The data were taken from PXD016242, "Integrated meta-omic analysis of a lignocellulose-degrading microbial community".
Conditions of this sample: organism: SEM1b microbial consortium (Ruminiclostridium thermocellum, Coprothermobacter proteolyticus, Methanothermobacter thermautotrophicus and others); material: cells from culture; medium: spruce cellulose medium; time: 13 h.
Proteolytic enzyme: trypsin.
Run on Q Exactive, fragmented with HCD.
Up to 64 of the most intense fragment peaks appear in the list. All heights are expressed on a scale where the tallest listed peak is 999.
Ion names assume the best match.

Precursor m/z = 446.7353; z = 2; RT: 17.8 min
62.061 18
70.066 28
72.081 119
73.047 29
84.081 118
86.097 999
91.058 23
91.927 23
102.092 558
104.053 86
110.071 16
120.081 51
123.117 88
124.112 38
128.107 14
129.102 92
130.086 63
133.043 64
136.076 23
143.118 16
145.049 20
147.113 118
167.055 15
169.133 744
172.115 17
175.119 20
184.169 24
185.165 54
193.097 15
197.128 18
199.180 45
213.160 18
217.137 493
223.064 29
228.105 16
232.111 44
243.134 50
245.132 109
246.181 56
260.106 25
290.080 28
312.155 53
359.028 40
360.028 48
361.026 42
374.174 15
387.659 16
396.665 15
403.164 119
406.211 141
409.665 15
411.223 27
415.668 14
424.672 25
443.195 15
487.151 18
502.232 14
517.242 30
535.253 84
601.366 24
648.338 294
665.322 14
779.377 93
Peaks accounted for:
y1: 147.113
y2: 246.181
y3: 406.211
y4: 535.253
y5: 648.338
y6: 779.377
b2: 245.132
y1-H2O: 129.102
y1-NH3: 130.086
y4-H2O: 517.242
a2: 217.137
internal-C[Carbamidomethyl]V-CO: 232.111
internal-LE: 243.134
internal-C[Carbamidomethyl]V: 260.106
internal-EC[Carbamidomethyl]: 290.080
internal-MLE: 374.174
internal-LEC[Carbamidomethyl]: 403.164
internal-LEC[Carbamidomethyl]V: 502.232
imm(V): 72.081
imm(K-NH3): 84.081
imm(L/I): 86.097
imm(M): 104.053
imm(C(cam)): 133.043
Candidates, best first:
- LMLEC[Carbamidomethyl]VK | 0.99
Modifications: carbamidomethylation on C5; Chemical formula: C38H69N9O11S2; Calculated mass: 891.4558 Da; Explained intensity: 58%; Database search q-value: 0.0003; Protein match: Endoglucanase C (celC, A3DJ77); Protein positions: 152-158; Measured neutral mass: 891.456 Da; Residues the ladder does not order: none